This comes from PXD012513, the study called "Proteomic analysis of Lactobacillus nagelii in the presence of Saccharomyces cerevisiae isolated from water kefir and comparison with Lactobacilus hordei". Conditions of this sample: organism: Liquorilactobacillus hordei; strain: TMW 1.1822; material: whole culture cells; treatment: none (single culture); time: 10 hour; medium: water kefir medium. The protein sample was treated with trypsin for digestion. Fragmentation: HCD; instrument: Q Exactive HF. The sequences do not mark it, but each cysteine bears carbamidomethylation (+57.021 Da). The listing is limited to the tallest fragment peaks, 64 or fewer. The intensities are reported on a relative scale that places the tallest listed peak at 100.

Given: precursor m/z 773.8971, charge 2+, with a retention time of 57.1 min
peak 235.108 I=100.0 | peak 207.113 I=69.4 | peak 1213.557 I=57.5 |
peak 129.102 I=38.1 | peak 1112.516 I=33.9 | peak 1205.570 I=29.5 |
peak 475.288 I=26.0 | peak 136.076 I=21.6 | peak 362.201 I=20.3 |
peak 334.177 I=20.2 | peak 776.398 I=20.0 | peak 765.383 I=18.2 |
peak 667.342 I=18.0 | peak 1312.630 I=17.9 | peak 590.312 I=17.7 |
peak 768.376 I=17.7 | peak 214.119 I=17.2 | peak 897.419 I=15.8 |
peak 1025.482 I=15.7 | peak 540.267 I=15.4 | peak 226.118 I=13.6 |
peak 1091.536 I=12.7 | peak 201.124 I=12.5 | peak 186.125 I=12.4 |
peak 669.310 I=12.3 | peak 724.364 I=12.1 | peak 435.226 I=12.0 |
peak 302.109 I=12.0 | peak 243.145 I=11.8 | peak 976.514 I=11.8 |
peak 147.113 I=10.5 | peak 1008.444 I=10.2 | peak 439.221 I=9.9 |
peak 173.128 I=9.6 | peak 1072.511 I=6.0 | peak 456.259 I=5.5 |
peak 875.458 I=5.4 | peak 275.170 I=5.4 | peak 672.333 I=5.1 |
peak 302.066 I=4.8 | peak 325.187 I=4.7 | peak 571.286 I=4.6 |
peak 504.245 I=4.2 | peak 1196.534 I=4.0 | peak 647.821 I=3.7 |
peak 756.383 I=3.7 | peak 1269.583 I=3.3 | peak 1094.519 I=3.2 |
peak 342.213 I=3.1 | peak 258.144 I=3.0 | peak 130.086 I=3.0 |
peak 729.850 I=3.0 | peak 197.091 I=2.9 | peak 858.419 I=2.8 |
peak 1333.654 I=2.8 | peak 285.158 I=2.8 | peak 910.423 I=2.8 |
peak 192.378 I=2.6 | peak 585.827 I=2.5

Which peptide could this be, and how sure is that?
VNKNDTVWDLSQK [99%]

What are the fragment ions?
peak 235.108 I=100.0 [?] | peak 207.113 I=69.4 [?] | peak 1213.557 I=57.5 [?] |
peak 129.102 I=38.1 [y1-H2O] | peak 1112.516 I=33.9 [?] | peak 1205.570 I=29.5 [y10] |
peak 475.288 I=26.0 [y4] | peak 136.076 I=21.6 [?] | peak 362.201 I=20.3 [y3] |
peak 334.177 I=20.2 [?] | peak 776.398 I=20.0 [y6] | peak 765.383 I=18.2 [precursor-NH3^2] |
peak 667.342 I=18.0 [y11^2] | peak 1312.630 I=17.9 [?] | peak 590.312 I=17.7 [y5] |
peak 768.376 I=17.7 [?] | peak 214.119 I=17.2 [b2] | peak 897.419 I=15.8 [?] |
peak 1025.482 I=15.7 [?] | peak 540.267 I=15.4 [?] | peak 226.118 I=13.6 [?] |
peak 1091.536 I=12.7 [y9] | peak 201.124 I=12.5 [?] | peak 186.125 I=12.4 [a2] |
peak 669.310 I=12.3 [?] | peak 724.364 I=12.1 [y12^2] | peak 435.226 I=12.0 [?] |
peak 302.109 I=12.0 [?] | peak 243.145 I=11.8 [?] | peak 976.514 I=11.8 [y8] |
peak 147.113 I=10.5 [y1] | peak 1008.444 I=10.2 [?] | peak 439.221 I=9.9 [b4-NH3] |
peak 173.128 I=9.6 [?] | peak 1072.511 I=6.0 [b9] | peak 456.259 I=5.5 [b4] |
peak 875.458 I=5.4 [y7] | peak 275.170 I=5.4 [y2] | peak 672.333 I=5.1 [b6] |
peak 302.066 I=4.8 [?] | peak 325.187 I=4.7 [b3-NH3] | peak 571.286 I=4.6 [b5] |
peak 504.245 I=4.2 [?] | peak 1196.534 I=4.0 [?] | peak 647.821 I=3.7 [?] |
peak 756.383 I=3.7 [?] | peak 1269.583 I=3.3 [?] | peak 1094.519 I=3.2 [?] |
peak 342.213 I=3.1 [b3] | peak 258.144 I=3.0 [y2-NH3] | peak 130.086 I=3.0 [y1-NH3] |
peak 729.850 I=3.0 [?] | peak 197.091 I=2.9 [b2-NH3] | peak 858.419 I=2.8 [?] |
peak 1333.654 I=2.8 [y11] | peak 285.158 I=2.8 [?] | peak 910.423 I=2.8 [?] |
peak 192.378 I=2.6 [?] | peak 585.827 I=2.5 [?]

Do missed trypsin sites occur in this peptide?
The chain stayed uncut after K3, which makes 1.

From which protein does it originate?
Peptidoglycan endopeptidase (BSQ49_11125, A0A3S6QRJ6, Liquorilactobacillus hordei), residues 34 to 46.